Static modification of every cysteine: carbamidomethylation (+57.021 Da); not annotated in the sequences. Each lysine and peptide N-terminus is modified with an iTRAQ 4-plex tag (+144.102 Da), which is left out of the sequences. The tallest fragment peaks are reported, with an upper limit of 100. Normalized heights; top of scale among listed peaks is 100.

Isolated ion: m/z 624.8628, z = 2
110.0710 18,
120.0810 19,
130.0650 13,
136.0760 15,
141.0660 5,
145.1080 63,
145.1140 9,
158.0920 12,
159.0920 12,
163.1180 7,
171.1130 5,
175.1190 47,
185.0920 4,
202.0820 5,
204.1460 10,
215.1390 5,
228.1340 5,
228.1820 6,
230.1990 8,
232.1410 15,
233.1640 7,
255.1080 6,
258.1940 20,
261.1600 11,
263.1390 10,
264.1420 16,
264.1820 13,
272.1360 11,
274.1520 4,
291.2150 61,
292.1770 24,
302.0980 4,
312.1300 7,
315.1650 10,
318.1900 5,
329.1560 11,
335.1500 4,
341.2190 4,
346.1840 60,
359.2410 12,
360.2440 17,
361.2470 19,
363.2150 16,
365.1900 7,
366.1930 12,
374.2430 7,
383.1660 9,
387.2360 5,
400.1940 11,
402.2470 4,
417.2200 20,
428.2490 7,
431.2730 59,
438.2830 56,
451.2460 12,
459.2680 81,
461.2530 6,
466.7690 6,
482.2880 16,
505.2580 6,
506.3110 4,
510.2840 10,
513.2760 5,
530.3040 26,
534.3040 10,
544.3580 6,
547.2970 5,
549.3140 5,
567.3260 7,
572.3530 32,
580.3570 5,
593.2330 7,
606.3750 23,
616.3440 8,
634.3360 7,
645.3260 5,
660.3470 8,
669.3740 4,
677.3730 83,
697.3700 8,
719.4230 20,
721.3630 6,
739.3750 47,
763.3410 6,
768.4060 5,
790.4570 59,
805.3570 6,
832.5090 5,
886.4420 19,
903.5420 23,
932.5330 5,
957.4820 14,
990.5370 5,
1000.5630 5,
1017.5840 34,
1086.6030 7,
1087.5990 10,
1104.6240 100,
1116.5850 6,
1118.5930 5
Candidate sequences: {"SNLIFLAGNR": 0.99}
PTMs: only the fixed ones
Molecular formula: C53[13C]3H93N16[15N]O15
Calculated monoisotopic mass: 1247.7108 Da
Precursor mass error: +0.2 ppm
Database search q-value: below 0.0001
Measured neutral mass: 1247.711 Da
Ion assignments: y(6) at 677.3730; b(3) at 459.2680; cleaved tag at 145.1080; b(2) at 346.1840; y(7) at 790.4570; a(3) at 431.2730; y(1) at 175.1190; y(9) at 1017.5840; b(4) at 572.3530; y(5) at 530.3040; b(7) at 903.5420; y(4) at 417.2200; b(5) at 719.4230; Imm-F at 120.0810; b(1) at 232.1410; y(1)-NH3 at 158.0920; y(2)-NH3 at 272.1360; int. IF at 261.1600; b(2)-NH3 at 329.1560; y(4)-NH3 at 400.1940; a(1) at 204.1460; p-NH3++ at 616.3440; y(6)-NH3 at 660.3470; int. IF-CO at 233.1640; int. LIF at 374.2430; a(4) at 544.3580; y(9)-NH3 at 1000.5630; a(2) at 318.1900; b(6) at 832.5090; y(5)-NH3 at 513.2760; int. NL at 228.1340; int. NLI at 341.2190

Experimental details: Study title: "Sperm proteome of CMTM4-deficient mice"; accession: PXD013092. The sample analysed here came from Mus musculus. Experimental condition: material: sperm; itraq mix: Cmtm4 knockout and wild type. Digestion: trypsin. Instrument used: Q Exactive.